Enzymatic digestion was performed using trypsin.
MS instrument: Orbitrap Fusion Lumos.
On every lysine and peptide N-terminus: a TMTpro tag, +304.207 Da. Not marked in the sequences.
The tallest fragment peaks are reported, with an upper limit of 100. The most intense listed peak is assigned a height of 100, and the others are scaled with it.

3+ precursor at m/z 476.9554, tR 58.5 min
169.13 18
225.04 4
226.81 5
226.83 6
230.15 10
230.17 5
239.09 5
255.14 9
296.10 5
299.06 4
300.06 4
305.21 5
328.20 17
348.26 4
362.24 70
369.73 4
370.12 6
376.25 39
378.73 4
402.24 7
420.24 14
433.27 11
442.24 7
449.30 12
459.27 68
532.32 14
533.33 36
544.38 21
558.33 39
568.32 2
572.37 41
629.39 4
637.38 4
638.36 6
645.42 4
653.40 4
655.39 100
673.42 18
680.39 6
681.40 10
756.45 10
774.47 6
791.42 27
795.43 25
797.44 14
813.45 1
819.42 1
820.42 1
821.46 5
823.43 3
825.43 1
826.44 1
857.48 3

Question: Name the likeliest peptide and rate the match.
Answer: GPLTTPVGGGIR, probability 0.99

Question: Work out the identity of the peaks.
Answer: 655.39 -> y7; 362.24 -> b1; 459.27 -> y5; 572.37 -> b3; 558.33 -> y6; 544.38 -> a3; 673.42 -> b4; 328.20 -> y7++; 420.24 -> y9-H2O++; 442.24 -> y5-NH3; 402.24 -> y4; 774.47 -> b5; 638.36 -> y7-NH3; 305.21 -> whole tag; 645.42 -> a4; 857.48 -> y9

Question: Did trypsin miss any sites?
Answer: Missed cleavages: none.